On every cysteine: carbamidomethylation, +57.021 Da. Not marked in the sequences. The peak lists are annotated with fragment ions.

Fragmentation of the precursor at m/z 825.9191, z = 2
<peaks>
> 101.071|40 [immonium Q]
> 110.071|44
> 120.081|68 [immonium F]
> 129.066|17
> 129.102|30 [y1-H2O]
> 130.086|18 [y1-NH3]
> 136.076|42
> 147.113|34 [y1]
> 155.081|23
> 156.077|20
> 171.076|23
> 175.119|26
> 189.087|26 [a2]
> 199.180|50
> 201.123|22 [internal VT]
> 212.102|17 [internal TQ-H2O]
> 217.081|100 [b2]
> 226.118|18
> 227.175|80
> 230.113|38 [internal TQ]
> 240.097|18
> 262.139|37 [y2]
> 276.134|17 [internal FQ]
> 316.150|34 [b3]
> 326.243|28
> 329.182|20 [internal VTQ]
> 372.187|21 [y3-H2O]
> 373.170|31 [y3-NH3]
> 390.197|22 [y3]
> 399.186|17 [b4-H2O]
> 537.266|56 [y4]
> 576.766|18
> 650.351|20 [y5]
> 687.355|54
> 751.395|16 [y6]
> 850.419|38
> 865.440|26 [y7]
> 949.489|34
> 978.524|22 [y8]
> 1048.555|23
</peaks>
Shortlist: {"TDVTQQLNTLFQDK": "very high"}
Share of listed intensity explained: 57%; Backbone bonds with an ion: 10 of 13; From protein: Apolipoprotein A-IV (Apoa4, P02651); Protein positions: 52-65; Measured neutral mass: 1649.824 Da; Order not shown by the fragments: T1-D2, T4-Q6

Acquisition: Species: Rattus norvegicus. Recorded for this sample: method: nanoLC-MS/MS, data-dependent acquisition, label-free. Proteolysis: trypsin.